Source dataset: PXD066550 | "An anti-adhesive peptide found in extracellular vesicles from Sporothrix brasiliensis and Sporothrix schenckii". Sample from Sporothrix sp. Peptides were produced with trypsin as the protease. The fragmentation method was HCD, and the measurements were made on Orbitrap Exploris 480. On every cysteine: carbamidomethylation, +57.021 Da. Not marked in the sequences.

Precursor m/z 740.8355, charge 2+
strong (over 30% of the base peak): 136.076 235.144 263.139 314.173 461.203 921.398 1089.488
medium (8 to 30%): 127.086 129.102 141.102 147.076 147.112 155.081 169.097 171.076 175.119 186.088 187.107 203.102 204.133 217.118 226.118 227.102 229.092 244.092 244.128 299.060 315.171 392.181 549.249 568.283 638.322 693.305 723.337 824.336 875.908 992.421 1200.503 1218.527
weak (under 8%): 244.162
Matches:
1) YVEPAPMGSSEEGK (prob. 0.99)
Modifications: none | Formula: C63H97N15O24S | Matched intensity: 68% | Bond coverage: 9 of 13 | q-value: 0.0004 | Protein: Phosphate transporter (Pho88) (PHO88, A0ABP0BQ10) | Precursor neutral mass: 1479.656 Da
Peak labels:
m/z 129.10: y1-H2O
m/z 136.08: Imm-Y
m/z 141.10: int. PA-CO
m/z 147.11: y1
m/z 169.10: int. PA
m/z 187.11: y2-NH3
m/z 204.13: y2
m/z 227.10: int. EP
m/z 235.14: a2
m/z 263.14: b2
m/z 315.17: y3-H2O
m/z 392.18: b3
m/z 461.20: y9^2
m/z 549.25: y5
m/z 693.31: y7
m/z 824.34: y8
m/z 921.40: y9
m/z 992.42: y10
m/z 1089.49: y11
m/z 1200.50: y12-H2O
m/z 1218.53: y12